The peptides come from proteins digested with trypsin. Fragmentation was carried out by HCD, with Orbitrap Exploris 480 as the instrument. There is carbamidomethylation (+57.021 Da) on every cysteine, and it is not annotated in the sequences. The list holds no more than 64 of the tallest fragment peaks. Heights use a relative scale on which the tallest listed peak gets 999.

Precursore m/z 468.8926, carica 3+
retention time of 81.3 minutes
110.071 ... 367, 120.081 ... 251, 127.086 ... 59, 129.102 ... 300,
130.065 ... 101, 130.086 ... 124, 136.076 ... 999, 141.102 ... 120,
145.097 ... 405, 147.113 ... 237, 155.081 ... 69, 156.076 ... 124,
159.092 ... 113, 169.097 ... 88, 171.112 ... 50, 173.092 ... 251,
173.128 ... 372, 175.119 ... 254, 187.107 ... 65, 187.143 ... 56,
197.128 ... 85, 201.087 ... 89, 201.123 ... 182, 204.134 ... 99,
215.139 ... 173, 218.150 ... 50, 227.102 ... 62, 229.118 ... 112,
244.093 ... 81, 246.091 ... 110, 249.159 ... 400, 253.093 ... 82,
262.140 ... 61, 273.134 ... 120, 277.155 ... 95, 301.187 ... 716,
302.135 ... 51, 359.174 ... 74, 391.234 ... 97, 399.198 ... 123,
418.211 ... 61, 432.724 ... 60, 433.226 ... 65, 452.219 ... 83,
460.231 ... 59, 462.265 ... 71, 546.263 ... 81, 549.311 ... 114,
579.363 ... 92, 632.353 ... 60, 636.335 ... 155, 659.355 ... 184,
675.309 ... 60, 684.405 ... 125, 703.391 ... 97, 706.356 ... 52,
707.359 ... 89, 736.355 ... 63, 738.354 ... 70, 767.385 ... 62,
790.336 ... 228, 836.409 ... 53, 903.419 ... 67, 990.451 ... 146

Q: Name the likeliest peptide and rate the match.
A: TAELSLDQ[+0.9840]FHDK (0.99)

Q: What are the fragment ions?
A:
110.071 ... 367 H immonium, 120.081 ... 251 F immonium, 127.086 ... 59 unknown, 129.102 ... 300 y(1)-H2O,
130.065 ... 101 unknown, 130.086 ... 124 y(1)-NH3, 136.076 ... 999 unknown, 141.102 ... 120 unknown,
145.097 ... 405 a(2), 147.113 ... 237 y(1), 155.081 ... 69 b(2)-H2O, 156.076 ... 124 unknown,
159.092 ... 113 unknown, 169.097 ... 88 unknown, 171.112 ... 50 unknown, 173.092 ... 251 b(2),
173.128 ... 372 unknown, 175.119 ... 254 unknown, 187.107 ... 65 unknown, 187.143 ... 56 unknown,
197.128 ... 85 unknown, 201.087 ... 89 unknown, 201.123 ... 182 unknown, 204.134 ... 99 unknown,
215.139 ... 173 unknown, 218.150 ... 50 unknown, 227.102 ... 62 unknown, 229.118 ... 112 unknown,
244.093 ... 81 unknown, 246.091 ... 110 unknown, 249.159 ... 400 unknown, 253.093 ... 82 unknown,
262.140 ... 61 y(2), 273.134 ... 120 unknown, 277.155 ... 95 unknown, 301.187 ... 716 unknown,
302.135 ... 51 b(3), 359.174 ... 74 unknown, 391.234 ... 97 unknown, 399.198 ... 123 y(3),
418.211 ... 61 unknown, 432.724 ... 60 unknown, 433.226 ... 65 unknown, 452.219 ... 83 unknown,
460.231 ... 59 unknown, 462.265 ... 71 unknown, 546.263 ... 81 y(4), 549.311 ... 114 unknown,
579.363 ... 92 unknown, 632.353 ... 60 unknown, 636.335 ... 155 unknown, 659.355 ... 184 unknown,
675.309 ... 60 y(5), 684.405 ... 125 unknown, 703.391 ... 97 unknown, 706.356 ... 52 unknown,
707.359 ... 89 unknown, 736.355 ... 63 unknown, 738.354 ... 70 unknown, 767.385 ... 62 unknown,
790.336 ... 228 y(6), 836.409 ... 53 unknown, 903.419 ... 67 y(7), 990.451 ... 146 y(8)